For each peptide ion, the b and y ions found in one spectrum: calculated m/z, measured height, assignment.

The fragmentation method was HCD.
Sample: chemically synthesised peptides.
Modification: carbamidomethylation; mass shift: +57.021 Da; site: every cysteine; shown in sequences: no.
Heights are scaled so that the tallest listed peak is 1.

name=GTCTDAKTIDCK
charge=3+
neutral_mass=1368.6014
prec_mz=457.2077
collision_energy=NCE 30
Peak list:
147.113  0.14 (y1) / 159.076  0.27 (b2) /
307.143  1.00 (y2) / 318.655  0.02 (y5++) /
382.702  0.06 (y6++) / 418.221  0.22 (y7++) /
420.155  0.03 (b4) / 422.170  0.31 (y3) /
475.734  0.11 (y8++) / 526.258  0.31 (y9++) /
535.254  0.18 (y4) / 606.273  0.71 (y10++) /
636.302  0.50 (y5) / 764.397  0.11 (y6) /
835.434  0.11 (y7) / 950.461  0.15 (y8) /
1051.509  0.03 (y9)
END

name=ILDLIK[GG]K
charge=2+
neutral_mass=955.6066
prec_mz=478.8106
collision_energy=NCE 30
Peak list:
147.113  0.03 (y1) / 227.175  0.26 (b2) /
342.202  0.25 (b3) / 389.251  0.41 (y2) /
422.269  0.03 (y6++) / 455.286  0.04 (b4) /
502.335  0.23 (y3) / 615.419  0.20 (y4) /
730.446  1.00 (y5) / 843.530  0.33 (y6)
END

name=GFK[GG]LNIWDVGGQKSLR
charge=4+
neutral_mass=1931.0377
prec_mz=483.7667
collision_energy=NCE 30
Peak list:
175.119  0.05 (y1) / 205.097  0.04 (b2) /
288.203  0.02 (y2) / 337.685  0.02 (b5++) /
344.709  0.04 (y6++) / 373.219  0.29 (y7++) /
375.235  0.09 (y3) / 382.540  0.02 (y10+++) /
420.235  0.01 (y11+++) / 422.754  0.49 (y8++) /
447.235  0.16 (b3) / 480.267  0.92 (y9++) /
503.330  0.06 (y4) / 560.319  0.10 (b4) /
573.307  1.00 (y10++) / 576.657  0.05 (y14+++) /
629.849  0.14 (y11++) / 631.389  0.03 (y5) /
674.362  0.20 (b5) / 686.870  0.08 (y12++) /
688.410  0.07 (y6) / 743.412  0.03 (y13++) /
745.432  0.33 (y7) / 787.446  0.10 (b6) /
844.500  0.10 (y8) / 959.527  0.10 (y9) /
1145.606  0.02 (y10)
END

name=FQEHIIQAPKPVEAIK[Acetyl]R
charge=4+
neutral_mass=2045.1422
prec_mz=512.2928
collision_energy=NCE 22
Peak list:
175.119  0.03 (y1) / 229.658  0.08 (y3++) /
265.176  0.25 (y4++) / 276.134  0.16 (b2) /
328.164  0.14 (b5++) / 345.224  0.34 (y2) /
360.557  0.03 (y9+++) / 384.706  0.24 (b6++) /
427.758  0.13 (y7++) / 448.735  0.32 (b7++) /
458.309  0.30 (y3) / 463.594  0.14 (b12+++) /
464.617  0.13 (y12+++) / 484.253  0.35 (b8++) /
491.806  0.05 (y8++) / 506.609  0.68 (b13+++) /
529.346  0.53 (y4) / 530.288  0.10 (b14+++) /
540.332  0.64 (y9++) / 542.236  0.15 (b4) /
567.982  0.07 (b15+++) / 575.851  0.50 (y10++) /
591.012  0.89 (y15+++) / 633.699  0.31 (y16+++) /
639.880  1.00 (y11++) / 655.320  0.27 (b5) /
658.388  0.20 (y5) / 694.888  0.17 (b12++) /
696.422  0.15 (y12++) / 752.964  0.03 (y13++) /
759.409  0.38 (b13++) / 768.404  0.13 (b6) /
794.928  0.41 (b14++) / 854.509  0.12 (y7) /
896.462  0.07 (b7) / 967.500  0.17 (b8)
END

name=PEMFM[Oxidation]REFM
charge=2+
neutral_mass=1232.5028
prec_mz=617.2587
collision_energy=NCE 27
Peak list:
150.058  0.09 (y1) / 227.103  0.88 (b2) /
297.127  0.11 (y2) / 358.143  0.21 (b3) /
404.678  0.03 (b6++) / 469.199  0.25 (b7++) /
504.211  0.03 (y7++) / 505.212  0.05 (b4) /
542.733  0.40 (b8++) / 582.270  0.10 (y4) /
652.247  0.03 (b5) / 729.306  0.20 (y5) /
808.348  0.02 (b6) / 876.374  0.46 (y6) /
937.391  0.11 (b7) / 1007.415  1.00 (y7) /
1084.459  0.07 (b8) / 1136.457  0.47 (y8)
END

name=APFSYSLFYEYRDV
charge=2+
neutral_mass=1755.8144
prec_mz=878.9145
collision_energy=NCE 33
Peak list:
169.097  0.84 (b2) / 316.166  0.25 (b3) /
389.214  0.16 (y3) / 403.198  0.27 (b4) /
552.278  0.55 (y4) / 681.320  0.28 (y5) /
843.396  0.10 (y13++) / 844.384  0.45 (y6) /
991.452  0.90 (y7) / 1104.536  0.41 (y8) /
1191.568  1.00 (y9) / 1354.631  0.43 (y10) /
1441.663  0.71 (y11) / 1588.732  0.36 (y12)
END

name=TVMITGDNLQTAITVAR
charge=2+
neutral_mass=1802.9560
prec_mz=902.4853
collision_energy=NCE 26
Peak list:
175.119  0.19 (y1) / 201.123  0.54 (b2) /
246.156  0.19 (y2) / 332.164  0.68 (b3) /
345.224  0.04 (y3) / 445.248  0.18 (b4) /
446.272  0.38 (y4) / 546.296  0.13 (b5) /
559.356  0.13 (y5) / 630.393  0.18 (y6) /
680.365  0.16 (y13++) / 731.441  0.26 (y7) /
736.907  0.21 (y14++) / 802.427  0.31 (y15++) /
859.500  0.37 (y8) / 945.471  0.15 (b9) /
972.584  0.18 (y9) / 1086.627  0.19 (y10) /
1201.654  0.18 (y11) / 1258.675  0.79 (y12) /
1359.723  1.00 (y13) / 1472.807  0.21 (y14) /
1603.847  0.15 (y15)
END

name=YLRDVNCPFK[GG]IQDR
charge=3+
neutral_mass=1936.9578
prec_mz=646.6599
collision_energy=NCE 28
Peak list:
175.119  0.18 (y1) / 217.132  0.11 (b3++) /
277.155  0.04 (b2) / 290.146  0.11 (y2) /
381.201  0.13 (b6++) / 387.217  0.11 (y5++) /
418.204  0.42 (y3) / 433.256  0.03 (b3) /
460.751  0.05 (y6++) / 461.216  0.28 (b7++) /
509.277  0.88 (y7++) / 531.289  1.00 (y4) /
548.283  0.07 (b4) / 589.293  0.27 (y8++) /
704.346  0.18 (b10++) / 760.888  0.04 (b11++) /
761.394  0.78 (b6) / 773.426  0.73 (y5) /
831.412  0.14 (y12++) / 882.430  0.05 (b13++) /
887.954  0.04 (y13++) / 920.495  0.43 (y6) /
921.425  0.79 (b7) / 1017.548  0.96 (y7) /
1165.546  0.23 (b9) / 1177.578  0.03 (y8)
END

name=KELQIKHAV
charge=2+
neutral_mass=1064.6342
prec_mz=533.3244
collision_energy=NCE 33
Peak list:
118.086  0.08 (y1) / 189.123  0.30 (y2) /
258.145  0.14 (b2) / 326.182  1.00 (y3) /
371.229  0.20 (b3) / 404.756  0.09 (y7++) /
439.266  0.23 (b7++) / 454.277  0.42 (y4) /
469.277  0.08 (y8++) / 474.785  0.65 (b8++) /
499.287  0.07 (b4) / 567.361  0.30 (y5) /
612.372  0.28 (b5) / 695.420  0.18 (y6) /
740.466  0.42 (b6) / 808.504  0.66 (y7) /
877.525  0.07 (b7) / 937.547  0.46 (y8)
END

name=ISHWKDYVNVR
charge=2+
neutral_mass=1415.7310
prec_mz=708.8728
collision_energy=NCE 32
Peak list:
175.119  0.14 (y1) / 201.123  0.02 (b2) /
274.187  0.04 (y2) / 338.182  0.68 (b3) /
388.230  0.07 (y3) / 447.246  0.01 (y7++) /
487.299  0.08 (y4) / 524.262  0.14 (b4) /
540.285  0.11 (y8++) / 608.815  0.80 (y9++) /
650.362  0.53 (y5) / 652.331  0.58 (y10++) /
765.389  0.62 (y6) / 767.383  0.05 (b6) /
893.484  0.94 (y7) / 930.447  0.01 (b7) /
1029.515  0.02 (b8) / 1079.563  1.00 (y8) /
1216.622  0.05 (y9) / 1303.654  0.02 (y10)
END

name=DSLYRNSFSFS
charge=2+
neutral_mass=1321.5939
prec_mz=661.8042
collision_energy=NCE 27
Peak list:
106.050  0.10 (y1) / 203.066  0.13 (b2) /
253.118  0.84 (y2) / 316.150  0.08 (b3) /
340.150  0.12 (y3) / 418.698  0.05 (b7++) /
479.214  0.03 (b4) / 487.219  0.04 (y4) /
492.233  0.05 (b8++) / 504.233  0.03 (y8++) /
535.749  0.19 (b9++) / 560.775  0.03 (y9++) /
635.315  0.10 (b5) / 749.358  0.08 (b6) /
836.390  0.20 (b7) / 844.395  0.14 (y7) /
983.458  0.58 (b8) / 1007.458  0.23 (y8) /
1070.490  1.00 (b9) / 1120.542  0.06 (y9) /
1217.559  0.08 (b10)
END

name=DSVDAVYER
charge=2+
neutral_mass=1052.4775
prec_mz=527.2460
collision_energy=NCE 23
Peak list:
175.119  0.05 (y1) / 203.066  0.33 (b2) /
302.135  0.12 (b3) / 304.162  0.08 (y2) /
417.162  0.18 (b4) / 426.217  0.26 (y7++) /
467.225  0.56 (y3) / 469.733  0.02 (y8++) /
488.199  0.16 (b5) / 566.293  0.39 (y4) /
587.267  0.08 (b6) / 637.330  0.37 (y5) /
752.357  1.00 (y6) / 851.426  0.21 (y7)
END

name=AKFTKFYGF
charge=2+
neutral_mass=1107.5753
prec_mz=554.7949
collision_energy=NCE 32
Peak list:
166.086  0.32 (y1) / 200.139  0.52 (b2) /
223.108  0.29 (y2) / 347.208  0.20 (b3) /
386.171  0.08 (y3) / 443.745  0.03 (b7++) /
448.255  0.04 (b4) / 472.255  0.02 (b8++) /
519.276  0.28 (y8++) / 533.239  0.06 (y4) /
576.350  0.04 (b5) / 661.334  0.30 (y5) /
723.419  0.07 (b6) / 762.382  0.47 (y6) /
886.482  0.08 (b7) / 909.451  1.00 (y7) /
943.504  0.06 (b8) / 1037.546  0.04 (y8)
END